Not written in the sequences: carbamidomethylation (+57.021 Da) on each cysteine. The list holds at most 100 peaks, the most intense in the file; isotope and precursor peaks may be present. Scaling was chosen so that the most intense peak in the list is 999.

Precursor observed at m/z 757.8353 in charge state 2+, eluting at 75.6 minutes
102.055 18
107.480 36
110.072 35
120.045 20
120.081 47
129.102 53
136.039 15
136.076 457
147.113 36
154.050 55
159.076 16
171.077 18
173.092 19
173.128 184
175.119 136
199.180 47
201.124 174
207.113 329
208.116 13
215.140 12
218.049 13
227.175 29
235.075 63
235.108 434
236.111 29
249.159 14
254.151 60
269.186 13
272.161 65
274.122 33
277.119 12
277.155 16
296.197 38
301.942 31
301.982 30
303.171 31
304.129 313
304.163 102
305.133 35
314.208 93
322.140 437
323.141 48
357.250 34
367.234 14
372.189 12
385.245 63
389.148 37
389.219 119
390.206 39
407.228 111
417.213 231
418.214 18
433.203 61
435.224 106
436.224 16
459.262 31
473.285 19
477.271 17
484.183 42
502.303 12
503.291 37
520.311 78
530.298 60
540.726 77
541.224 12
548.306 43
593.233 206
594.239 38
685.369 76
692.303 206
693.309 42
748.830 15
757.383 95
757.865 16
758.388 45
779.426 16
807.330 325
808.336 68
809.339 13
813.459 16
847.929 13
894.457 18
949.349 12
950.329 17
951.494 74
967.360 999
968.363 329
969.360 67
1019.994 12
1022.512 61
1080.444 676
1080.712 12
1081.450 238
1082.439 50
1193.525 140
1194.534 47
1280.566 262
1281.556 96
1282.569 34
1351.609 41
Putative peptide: YASLLCDVCEER
Estimated confidence: near certain, 99%
Modified residues: only the fixed ones
Mass error: +1.3 ppm
Neutral mass: 1513.656 Da
Order taken from the database: none
Peak assignments: y1 175.119, y2 304.163, y3 433.203, y4 593.233, y5 692.303, y6 807.330, y7 967.360, y7 2+ 484.183, y8 1080.444, y8 2+ 540.726, y9 1193.525, y10 1280.566, y11 1351.609, b2 235.108, b3 322.140, b4 435.224, b5 548.306, y7-H2O 949.349, y7-NH3 950.329, b3-H2O 304.129, b4-H2O 417.213, b5-H2O 530.298, a2 207.113, a4 407.228, a5 520.311, prec-H2O 2+ 748.830, int(AS) 159.076, int(SL-CO) 173.128, int(LL-CO) 199.180, int(SL) 201.124, int(LL) 227.175, int(ASL-H2O) 254.151, int(ASL) 272.161, int(LC) 274.122, int(SLL-H2O) 296.197, int(SLL) 314.208, int(ASLL) 385.245, int(LCD) 389.148, imm(E) 102.055, imm(Y) 136.076, a2 13C 208.116, b2 13C 236.111, b3-H2O 13C 305.133, b3 13C 323.141, b4-H2O 13C 418.214, b4 13C 436.224, y8 2+ 13C 541.224, y4 13C 594.239, y5 13C 693.309, y6 13C 808.336, y6 13C2 809.339, y7 13C 968.363, y7 13C2 969.360, y8 13C 1081.450, y9 13C 1194.534

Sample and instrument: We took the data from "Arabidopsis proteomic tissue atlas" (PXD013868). Species sampled: Arabidopsis thaliana. Tissues homogenized, trypsin digested; full proteome fractionated by hydrophilic strong anion exchange (24 fractions), phosphopeptides IMAC-enriched and basic RP fractionated; native SEC (Superose 6, 80 fractions); DDA on Q Exactive HF. Sample conditions: strain: Columbia-0; genotype: wild type. Enzyme used for proteolysis: trypsin. Acquisition: HCD on Q Exactive HF.